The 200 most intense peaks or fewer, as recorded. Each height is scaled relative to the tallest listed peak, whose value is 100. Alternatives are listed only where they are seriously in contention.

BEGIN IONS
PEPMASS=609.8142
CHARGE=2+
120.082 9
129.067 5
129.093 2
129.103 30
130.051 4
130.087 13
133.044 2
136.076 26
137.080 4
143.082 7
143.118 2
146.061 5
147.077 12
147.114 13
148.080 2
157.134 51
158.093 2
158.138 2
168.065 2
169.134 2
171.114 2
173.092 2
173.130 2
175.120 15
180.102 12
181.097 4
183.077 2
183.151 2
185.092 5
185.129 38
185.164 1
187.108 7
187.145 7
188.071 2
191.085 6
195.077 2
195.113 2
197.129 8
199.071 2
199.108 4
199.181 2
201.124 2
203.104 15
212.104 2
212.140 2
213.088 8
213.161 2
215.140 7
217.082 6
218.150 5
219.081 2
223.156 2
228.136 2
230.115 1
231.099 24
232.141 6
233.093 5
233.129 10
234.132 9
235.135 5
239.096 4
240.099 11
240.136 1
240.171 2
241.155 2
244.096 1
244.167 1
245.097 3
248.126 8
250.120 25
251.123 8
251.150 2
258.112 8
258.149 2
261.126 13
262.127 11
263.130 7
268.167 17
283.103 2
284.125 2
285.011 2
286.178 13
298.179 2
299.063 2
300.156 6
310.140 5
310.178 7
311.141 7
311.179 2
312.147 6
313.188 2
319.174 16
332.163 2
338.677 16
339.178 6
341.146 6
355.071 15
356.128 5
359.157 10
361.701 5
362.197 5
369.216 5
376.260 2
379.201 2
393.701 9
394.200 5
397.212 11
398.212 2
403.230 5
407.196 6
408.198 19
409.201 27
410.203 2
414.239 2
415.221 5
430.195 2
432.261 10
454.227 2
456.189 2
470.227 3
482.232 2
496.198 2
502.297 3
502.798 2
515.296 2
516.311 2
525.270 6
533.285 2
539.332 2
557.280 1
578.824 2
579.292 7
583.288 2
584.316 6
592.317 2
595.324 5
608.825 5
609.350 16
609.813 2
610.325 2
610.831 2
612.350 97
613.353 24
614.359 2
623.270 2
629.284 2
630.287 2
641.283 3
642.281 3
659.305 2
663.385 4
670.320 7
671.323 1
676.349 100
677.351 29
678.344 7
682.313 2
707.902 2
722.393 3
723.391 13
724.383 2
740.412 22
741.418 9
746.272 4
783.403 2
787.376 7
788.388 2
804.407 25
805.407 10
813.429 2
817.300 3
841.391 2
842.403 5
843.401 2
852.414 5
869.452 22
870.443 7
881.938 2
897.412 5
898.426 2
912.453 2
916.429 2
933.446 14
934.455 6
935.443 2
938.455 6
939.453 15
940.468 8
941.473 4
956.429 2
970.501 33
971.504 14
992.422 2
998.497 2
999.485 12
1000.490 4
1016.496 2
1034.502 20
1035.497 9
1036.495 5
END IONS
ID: ALTEQPM[Oxidation]LSGR - 0.99
Mods: oxidation on M7
Theoretical neutral mass: 1217.6074 Da
Precursor mass error: +5.3 ppm
Intensity explained: 47%
Cleavages seen: 9 of 10
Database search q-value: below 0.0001
Stretches of unproven order: A1-L2
Fragment assignments:
175.12 y1
232.14 y2
319.17 y3
432.26 y4
579.29 y5
676.35 y6
338.68 y6 2+
804.41 y7
933.45 y8
1034.50 y9
185.13 b2
286.18 b3
415.22 b4
787.38 b7
158.09 y1-NH3
515.30 y5-CH4SO
612.35 y6-CH4SO
740.41 y7-CH4SO
393.70 y7-H2O 2+
869.45 y8-CH4SO
916.43 y8-NH3
970.50 y9-CH4SO
1016.50 y9-H2O
268.17 b3-H2O
397.21 b4-H2O
525.27 b5-H2O
157.13 a2
609.81 parent 2+
341.15 int TEQ-H2O
359.16 int TEQ
158.14 a2 M+1
339.18 y6 2+ M+1
394.20 y7-H2O 2+ M+1
398.21 b4-H2O M+1
613.35 y6-CH4SO M+1
614.36 y6-CH4SO M+2
677.35 y6 M+1
741.42 y7-CH4SO M+1
805.41 y7 M+1
934.46 y8 M+1
971.50 y9-CH4SO M+1
1035.50 y9 M+1
1036.50 y9 M+2

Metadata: The sample was taken from Arabidopsis thaliana. The sample: strain: Col-0; genotype: wild type; material: seedlings (cotyledons); treatment: lincomycin; time: 6 days after sowing; extract: soluble protein fraction. enzyme=trypsin. MS instrument: Q Exactive.